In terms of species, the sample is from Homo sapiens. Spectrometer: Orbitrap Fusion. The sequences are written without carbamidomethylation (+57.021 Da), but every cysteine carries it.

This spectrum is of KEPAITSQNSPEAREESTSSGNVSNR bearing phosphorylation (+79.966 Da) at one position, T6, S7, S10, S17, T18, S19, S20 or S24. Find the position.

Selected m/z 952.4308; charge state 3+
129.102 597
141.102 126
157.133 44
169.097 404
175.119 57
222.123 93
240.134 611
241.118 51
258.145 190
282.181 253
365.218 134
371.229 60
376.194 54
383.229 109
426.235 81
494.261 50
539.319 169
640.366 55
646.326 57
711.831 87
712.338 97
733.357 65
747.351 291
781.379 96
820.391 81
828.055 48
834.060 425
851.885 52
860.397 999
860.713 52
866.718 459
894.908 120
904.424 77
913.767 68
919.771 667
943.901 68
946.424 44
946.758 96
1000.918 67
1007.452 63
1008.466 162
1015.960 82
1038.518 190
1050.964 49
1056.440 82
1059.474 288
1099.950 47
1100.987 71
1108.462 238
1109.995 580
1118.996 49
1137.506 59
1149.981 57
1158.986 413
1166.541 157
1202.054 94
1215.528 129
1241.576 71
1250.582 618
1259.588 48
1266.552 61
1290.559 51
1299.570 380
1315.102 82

The peptide is KEPAITSQNS(ph)PEAREESTSSGNVSNR, with the modification on S10. The ions y17 2+ at 943.901 and y18 2+ at 1000.918 fit S10 and not S7. Modification at S10 explains y17 2+ at 943.901, y18 2+ at 1000.918 and y20 2+ at 1108.462; modification at T6 does not. Ion evidence (y14 2+ at 747.351, y16 2+ at 860.397 and y10 at 1008.466) fits S10, not S17.

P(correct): 0.99
Marked peaks: 169.097 -> b3-H2O 2+; 175.119 -> y1; 240.134 -> b2-H2O; 241.118 -> b2-NH3; 258.145 -> b2; 282.181 -> internal PAI; 376.194 -> y3; 383.229 -> internal PAIT; 426.235 -> b4; 539.319 -> b5; 640.366 -> b6; 646.326 -> y6; 711.831 -> y13 2+; 712.338 -> y13 2+ M+1; 733.357 -> y7; 747.351 -> y14 2+; 820.391 -> y8; 851.885 -> y16-NH3 2+; 860.397 -> y16 2+; 866.718 -> y24 3+; 894.908 -> y17-H3PO4 2+; 919.771 -> p-H3PO4 3+; 943.901 -> y17 2+; 946.424 -> p-H2O 3+; 946.758 -> p-NH3 3+; 1000.918 -> y18 2+; 1008.466 -> y10; 1015.960 -> y19-H3PO4 2+; 1038.518 -> b10-H3PO4; 1056.440 -> y19-NH3 2+; 1059.474 -> y20-H3PO4 2+; 1099.950 -> y20-NH3 2+; 1108.462 -> y20 2+; 1109.995 -> y21-H3PO4 2+; 1137.506 -> y11; 1149.981 -> y21-H2O 2+; 1158.986 -> y21 2+; 1166.541 -> y22-H3PO4 2+; 1202.054 -> y23-H3PO4 2+; 1215.528 -> y22 2+; 1250.582 -> y24-H3PO4 2+; 1266.552 -> y12; 1290.559 -> y24-H2O 2+; 1299.570 -> y24 2+; 1315.102 -> y25-H3PO4 2+